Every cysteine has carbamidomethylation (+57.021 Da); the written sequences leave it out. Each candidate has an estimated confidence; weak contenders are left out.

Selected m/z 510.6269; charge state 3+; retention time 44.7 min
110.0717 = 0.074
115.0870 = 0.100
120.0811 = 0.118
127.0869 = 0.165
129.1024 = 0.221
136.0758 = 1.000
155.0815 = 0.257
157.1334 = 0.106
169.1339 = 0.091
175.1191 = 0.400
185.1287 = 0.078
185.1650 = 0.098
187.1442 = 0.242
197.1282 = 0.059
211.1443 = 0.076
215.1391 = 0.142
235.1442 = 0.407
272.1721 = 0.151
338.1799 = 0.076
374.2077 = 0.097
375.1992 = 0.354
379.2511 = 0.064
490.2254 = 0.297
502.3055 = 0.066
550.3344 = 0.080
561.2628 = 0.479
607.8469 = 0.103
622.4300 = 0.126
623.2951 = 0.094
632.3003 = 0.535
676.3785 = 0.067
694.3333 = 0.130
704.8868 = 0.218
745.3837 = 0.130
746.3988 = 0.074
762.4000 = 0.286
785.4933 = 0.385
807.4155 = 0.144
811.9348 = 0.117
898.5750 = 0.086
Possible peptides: {"LGIKPLYLAADAER": "99%"}
Modified residues: none; Precursor mass error: -1.6 ppm; Bond coverage: 7 of 13; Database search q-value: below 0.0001; Species: Frankia alni; Residues whose order the peaks leave open: L1-L6, A12-E13
Annotated peaks:
110.0717 = 0.074 [unknown]
115.0870 = 0.100 [unknown]
120.0811 = 0.118 [unknown]
127.0869 = 0.165 [unknown]
129.1024 = 0.221 [unknown]
136.0758 = 1.000 [Imm-Y]
155.0815 = 0.257 [unknown]
157.1334 = 0.106 [internal-LA-CO]
169.1339 = 0.091 [unknown]
175.1191 = 0.400 [y1]
185.1287 = 0.078 [internal-LA]
185.1650 = 0.098 [unknown]
187.1442 = 0.242 [unknown]
197.1282 = 0.059 [unknown]
211.1443 = 0.076 [internal-PL]
215.1391 = 0.142 [unknown]
235.1442 = 0.407 [unknown]
272.1721 = 0.151 [unknown]
338.1799 = 0.076 [unknown]
374.2077 = 0.097 [internal-PLY]
375.1992 = 0.354 [y3]
379.2511 = 0.064 [unknown]
490.2254 = 0.297 [y4]
502.3055 = 0.066 [internal-KPLY]
550.3344 = 0.080 [unknown]
561.2628 = 0.479 [y5]
607.8469 = 0.103 [unknown]
622.4300 = 0.126 [b6]
623.2951 = 0.094 [unknown]
632.3003 = 0.535 [y6]
676.3785 = 0.067 [unknown]
694.3333 = 0.130 [unknown]
704.8868 = 0.218 [unknown]
745.3837 = 0.130 [y7]
746.3988 = 0.074 [unknown]
762.4000 = 0.286 [unknown]
785.4933 = 0.385 [b7]
807.4155 = 0.144 [unknown]
811.9348 = 0.117 [unknown]
898.5750 = 0.086 [b8]

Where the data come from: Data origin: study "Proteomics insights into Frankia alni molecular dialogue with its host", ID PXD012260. The sample under study is from Frankia alni ACN14a. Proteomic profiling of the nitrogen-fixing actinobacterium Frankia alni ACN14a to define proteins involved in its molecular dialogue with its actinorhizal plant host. Conditions of this sample: strain: ACN14a. Cleavage enzyme: trypsin. Tandem mass spectra were obtained on Q Exactive.